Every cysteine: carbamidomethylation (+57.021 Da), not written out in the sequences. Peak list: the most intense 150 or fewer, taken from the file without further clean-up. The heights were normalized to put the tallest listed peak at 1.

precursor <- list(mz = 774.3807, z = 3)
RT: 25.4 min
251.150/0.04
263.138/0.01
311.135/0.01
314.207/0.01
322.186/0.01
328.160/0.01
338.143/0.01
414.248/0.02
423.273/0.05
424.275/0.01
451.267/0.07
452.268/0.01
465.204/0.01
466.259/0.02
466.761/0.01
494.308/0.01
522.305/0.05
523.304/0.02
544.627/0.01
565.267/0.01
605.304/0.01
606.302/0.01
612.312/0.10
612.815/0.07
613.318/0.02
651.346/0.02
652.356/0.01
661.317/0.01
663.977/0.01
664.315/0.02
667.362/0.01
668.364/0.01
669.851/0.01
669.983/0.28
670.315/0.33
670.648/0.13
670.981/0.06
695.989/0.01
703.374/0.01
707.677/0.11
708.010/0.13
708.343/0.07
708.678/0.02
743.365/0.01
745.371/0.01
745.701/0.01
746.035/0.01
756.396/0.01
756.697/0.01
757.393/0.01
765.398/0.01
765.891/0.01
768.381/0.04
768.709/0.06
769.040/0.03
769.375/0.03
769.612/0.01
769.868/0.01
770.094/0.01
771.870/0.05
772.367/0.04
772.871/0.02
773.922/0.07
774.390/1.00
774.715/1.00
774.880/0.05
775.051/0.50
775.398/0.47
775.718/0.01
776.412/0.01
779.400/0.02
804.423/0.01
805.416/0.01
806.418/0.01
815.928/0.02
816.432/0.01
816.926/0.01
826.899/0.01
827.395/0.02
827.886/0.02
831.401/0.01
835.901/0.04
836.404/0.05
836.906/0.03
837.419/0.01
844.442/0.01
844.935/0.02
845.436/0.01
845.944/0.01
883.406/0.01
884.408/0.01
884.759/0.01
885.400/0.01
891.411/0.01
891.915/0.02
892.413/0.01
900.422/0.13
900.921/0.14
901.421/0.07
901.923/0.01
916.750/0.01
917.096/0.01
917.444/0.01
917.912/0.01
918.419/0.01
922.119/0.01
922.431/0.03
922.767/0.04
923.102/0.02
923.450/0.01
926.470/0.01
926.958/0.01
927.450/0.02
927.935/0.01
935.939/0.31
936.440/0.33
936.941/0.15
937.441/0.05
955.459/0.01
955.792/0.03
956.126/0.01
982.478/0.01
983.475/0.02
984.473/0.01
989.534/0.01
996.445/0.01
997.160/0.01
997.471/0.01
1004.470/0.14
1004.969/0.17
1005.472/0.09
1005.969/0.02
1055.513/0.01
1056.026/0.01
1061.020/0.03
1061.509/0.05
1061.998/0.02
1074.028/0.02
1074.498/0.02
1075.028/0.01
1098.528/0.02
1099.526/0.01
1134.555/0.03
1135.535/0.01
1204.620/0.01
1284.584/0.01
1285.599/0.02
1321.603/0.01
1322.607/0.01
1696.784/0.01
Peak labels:
565.267 y5
466.259 y8²⁺
612.312 y10²⁺
743.365 y12²⁺
771.870 y13²⁺
835.901 y14²⁺
900.422 y15²⁺
935.939 y16²⁺
1004.470 y17²⁺
669.983 y17³⁺
1061.020 y18²⁺
707.677 y18³⁺
745.371 y19³⁺
314.207 b3
451.267 b4
522.305 b5
651.346 b6
779.400 b7
1098.528 b10
1074.028 b19²⁺
757.393 y7-H2O
1321.603 y11-NH3
661.317 y11-NH3²⁺
826.899 y14-H2O²⁺
827.395 y14-NH3²⁺
891.411 y15-H2O²⁺
891.915 y15-NH3²⁺
423.273 a4
494.308 a5
768.381 prec-H2O³⁺
768.709 prec-NH3³⁺
251.150 LH internal
322.186 LHA internal
338.143 HAE internal
424.275 a4+i
452.268 b4+i
466.761 y8²⁺+i
523.304 b5+i
612.815 y10²⁺+i
613.318 y10²⁺+2i
670.315 y17³⁺+i
670.648 y17³⁺+2i
670.981 y17³⁺+3i
708.010 y18³⁺+i
708.343 y18³⁺+2i
708.678 y18³⁺+3i
745.701 y19³⁺+i
746.035 y19³⁺+2i
769.040 prec-NH3³⁺+i
769.375 prec-NH3³⁺+2i
772.367 y13²⁺+i
772.871 y13²⁺+2i
836.404 y14²⁺+i
836.906 y14²⁺+2i
892.413 y15-NH3²⁺+i
900.921 y15²⁺+i
901.421 y15²⁺+2i
901.923 y15²⁺+3i
936.440 y16²⁺+i
936.941 y16²⁺+2i
937.441 y16²⁺+3i
1004.969 y17²⁺+i
1005.472 y17²⁺+2i
1005.969 y17²⁺+3i
1099.526 b10+i
1322.607 y11-NH3+i
Possible sequences:
  SLLHAEQGFDYERPIFAGDR - 99%
Mods: none | Chemical formula: C104H153N29O32 | Theoretical neutral mass: 2320.1236 Da | Mass error: -1.5 ppm | Bond coverage: 12 of 19 | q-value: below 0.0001 | Order not shown by the fragments: F9-D10, Y11-E12, R13-I15, F16-D19

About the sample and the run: The sample analysed here came from Myxococcus xanthus DK 1622. Sample conditions: strain: DK1622 background; material: cells. The proteins were cleaved with trypsin. How were the spectra acquired? On Orbitrap Exploris 480, using HCD.